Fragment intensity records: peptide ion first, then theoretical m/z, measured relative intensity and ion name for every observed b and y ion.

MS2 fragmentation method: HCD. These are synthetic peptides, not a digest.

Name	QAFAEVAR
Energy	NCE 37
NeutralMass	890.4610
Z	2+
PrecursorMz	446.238
mz           abundance    annotation
175.1190     524          y1
200.1030     99           b2
246.1561     199          y2
345.2245     526          y3
347.1714     39           b3
474.2671     611          y4
545.3042     999          y5
692.3726     927          y6
763.4097     178          y7

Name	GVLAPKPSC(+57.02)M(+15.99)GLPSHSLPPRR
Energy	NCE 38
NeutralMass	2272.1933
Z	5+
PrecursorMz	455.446
mz           abundance    annotation
157.0972     458          b2
175.1190     655          y1
263.1664     85           y4 2+
270.1812     213          b3
349.5333     63           y9 3+
363.2245     72           y6 2+
428.2728     80           y3
431.7539     177          y7 2+
475.2700     180          y8 2+
523.7963     999          y9 2+
525.3256     334          y4
569.9521     102          y15 3+
580.3384     79           y10 2+
608.8491     132          y11 2+
682.3668     81           y12 2+
706.3751     65           y19 3+
725.4417     116          y6
762.3821     60           y13 2+
805.8981     60           y14 2+
1046.5853    61           y9

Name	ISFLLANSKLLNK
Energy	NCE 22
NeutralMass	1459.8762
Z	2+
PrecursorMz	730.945
mz           abundance    annotation
147.1128     194          y1
261.1557     465          y2
348.1918     321          b3
374.2398     282          y3
461.2758     534          b4
487.3239     228          y4
557.3531     234          y10 2+
574.3599     324          b5
630.8873     563          y11 2+
645.3970     161          b6
657.8926     88           b12 2+
674.4034     379          y12 2+
702.4509     196          y6
759.4399     83           b7
816.4938     384          y7
887.5309     999          y8
974.5670     76           b9
1000.6149    684          y9
1087.6510    168          b10
1113.6990    84           y10
1200.7351    333          b11
1314.7780    72           b12

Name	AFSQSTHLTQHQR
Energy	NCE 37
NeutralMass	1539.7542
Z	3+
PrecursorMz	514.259
mz           abundance    annotation
175.1190     393          y1
303.1775     270          y2
440.2365     244          y3
460.2465     358          y7 2+
554.2863     253          y9 2+
568.2950     306          y4
661.8316     747          y11 2+
669.3427     999          y5
782.4268     903          y6
919.4857     471          y7
1020.5333    218          y8
1107.5654    332          y9

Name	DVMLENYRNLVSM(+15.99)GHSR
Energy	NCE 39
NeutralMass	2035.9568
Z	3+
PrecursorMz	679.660
mz           abundance    annotation
175.1190     528          y1
215.1026     999          b2
262.1510     138          y2
345.6530     44           y6 2+
346.1431     235          b3
399.2099     83           y3
456.2314     258          y4
459.2272     28           b4
603.2668     31           y5
668.3329     45           y11 2+
690.2988     246          y6
717.8559     24           b12 2+
725.3544     378          y12 2+
789.3672     77           y7
789.8757     181          y13 2+
791.3736     32           b13 2+
846.4177     137          y14 2+
902.4512     42           y8
911.9380     99           y15 2+
1016.4942    47           y9
1021.4772    39           b8
1135.5200    77           b9
1248.6041    25           b10

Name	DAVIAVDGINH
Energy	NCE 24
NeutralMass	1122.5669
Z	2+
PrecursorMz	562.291
mz           abundance    annotation
156.0768     41           y1
187.0713     349          b2
270.1197     109          y2
286.1397     899          b3
327.6639     12           y6 2+
383.2037     9            y3
399.2238     253          b4
419.7245     119          y8 2+
440.2252     144          y4
469.2587     72           y9 2+
470.2609     188          b5
555.2521     297          y5
569.3293     58           b6
654.3206     446          y6
684.3563     10           b7
725.3577     999          y7
741.3777     9            b8
838.4418     777          y8
937.5101     51           y9

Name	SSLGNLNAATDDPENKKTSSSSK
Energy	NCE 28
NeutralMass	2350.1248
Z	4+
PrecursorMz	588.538
mz           abundance    annotation
147.1128     45           y1
175.0713     308          b2
234.1448     13           y2
288.1554     32           b3
345.1768     38           b4
398.2104     19           y11 3+
408.2089     24           y4
436.5528     30           y12 3+
459.2198     57           b5
474.8951     23           y13 3+
483.7644     19           y9 2+
495.2409     42           y5
508.5776     195          y14 3+
532.2567     227          y15 3+
555.9357     92           y16 3+
572.3038     64           b6
593.9500     90           y17 3+
596.2886     48           y6
596.8120     627          y11 2+
631.6447     128          y18 3+
654.3255     302          y12 2+
669.6590     67           y19 3+
677.6590     58           b20 3+
686.3468     79           b7
688.6662     454          y20 3+
711.8390     338          y13 2+
724.3835     45           y7
726.3608     505          y21 3+
755.3715     39           y22 3+
757.3839     122          b8
762.3629     999          y14 2+
797.8814     745          y15 2+
828.4210     29           b9
833.4000     496          y16 2+
890.4214     343          y17 2+
946.9634     55           y18 2+
1032.4956    30           y20 2+
1192.6168    20           y11

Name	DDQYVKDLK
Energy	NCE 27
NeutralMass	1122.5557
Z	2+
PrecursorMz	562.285
mz           abundance    annotation
147.1128     432          y1
231.0612     215          b2
260.1969     999          y2
359.1198     423          b3
375.2238     211          y3
447.2582     401          y7 2+
503.3188     307          y4
504.7717     404          y8 2+
522.1830     282          b4
602.3872     424          y5
621.2515     141          b5
749.3464     52           b6
765.4505     552          y6
864.3734     837          b7
893.5091     104          y7
977.4575     199          b8
1008.5360    13           y8